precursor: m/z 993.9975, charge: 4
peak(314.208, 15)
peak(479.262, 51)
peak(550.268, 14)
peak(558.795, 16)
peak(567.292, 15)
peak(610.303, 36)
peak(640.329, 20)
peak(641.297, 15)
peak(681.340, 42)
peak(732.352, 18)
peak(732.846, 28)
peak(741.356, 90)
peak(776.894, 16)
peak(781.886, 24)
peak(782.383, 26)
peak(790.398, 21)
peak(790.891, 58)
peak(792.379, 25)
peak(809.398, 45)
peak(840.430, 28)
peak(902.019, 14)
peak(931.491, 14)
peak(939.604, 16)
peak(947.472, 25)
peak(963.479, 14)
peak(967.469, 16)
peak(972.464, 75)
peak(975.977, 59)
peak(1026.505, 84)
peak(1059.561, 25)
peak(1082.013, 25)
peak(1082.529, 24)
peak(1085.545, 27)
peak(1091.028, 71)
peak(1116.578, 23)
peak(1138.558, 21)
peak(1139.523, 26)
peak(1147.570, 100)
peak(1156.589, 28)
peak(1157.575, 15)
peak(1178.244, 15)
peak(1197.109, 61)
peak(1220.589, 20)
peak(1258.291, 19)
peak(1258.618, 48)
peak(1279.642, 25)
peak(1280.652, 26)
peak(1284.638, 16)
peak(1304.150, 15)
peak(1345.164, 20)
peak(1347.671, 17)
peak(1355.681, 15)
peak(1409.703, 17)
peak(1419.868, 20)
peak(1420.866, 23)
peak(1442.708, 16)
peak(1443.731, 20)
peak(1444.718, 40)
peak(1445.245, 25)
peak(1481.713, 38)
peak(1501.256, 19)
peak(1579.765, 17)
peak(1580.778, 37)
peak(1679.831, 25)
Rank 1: TVLQFARDQGYSDVVLETGSVQHSAQALYQAMGFQK
Certainty: 99%
Modifications: none; Formula: C175H270N48O56S; Monoisotopic mass: 3971.9476 Da; Backbone bonds with an ion: 25 of 35; Source protein: N-acetyltransferase family 8 member 2 (Nat8f2, Q8CHQ9); Residues whose order the peaks leave open: T1-V2, Q4-D8, S20-Q22, G33-K36
Fragment assignments:
b3	314.208
y4	479.262
b10 2+	558.795
y5	610.303
b11 2+	640.329
y6	681.340
b13-H2O 2+	732.352
b13-NH3 2+	732.846
b13 2+	741.356
b14-H2O 2+	781.886
b14-NH3 2+	782.383
y14 2+	790.398
b14 2+	790.891
y7-NH3	792.379
y7	809.398
b15 2+	840.430
b8	931.491
y17 2+	947.472
b27 3+	963.479
y18-NH3 2+	967.469
y8	972.464
y18 2+	975.977
y19 2+	1026.505
b9	1059.561
y20-H2O 2+	1082.013
y20-NH3 2+	1082.529
y9	1085.545
y20 2+	1091.028
b10	1116.578
y21-H2O 2+	1138.558
y21 2+	1147.570
y10	1156.589
y22 2+	1197.109
y33 3+	1220.589
y34 3+	1258.291
y34 3+ isotope	1258.618
b11	1279.642
b11 isotope	1280.652
y11	1284.638
y24 2+	1304.150
b25 2+	1345.164
y25 2+	1347.671
y12	1355.681
y13	1442.708
b27 2+	1444.718
b13	1481.713
b28 2+	1501.256
y14	1579.765
b14	1580.778
b15	1679.831

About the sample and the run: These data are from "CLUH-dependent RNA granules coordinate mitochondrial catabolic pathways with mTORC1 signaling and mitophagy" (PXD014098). The sample under study is from Mus musculus. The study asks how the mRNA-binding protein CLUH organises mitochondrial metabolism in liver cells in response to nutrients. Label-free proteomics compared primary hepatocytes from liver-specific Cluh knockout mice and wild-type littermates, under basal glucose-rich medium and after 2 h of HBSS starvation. Digest: trypsin. Run on Q Exactive, fragmented with HCD.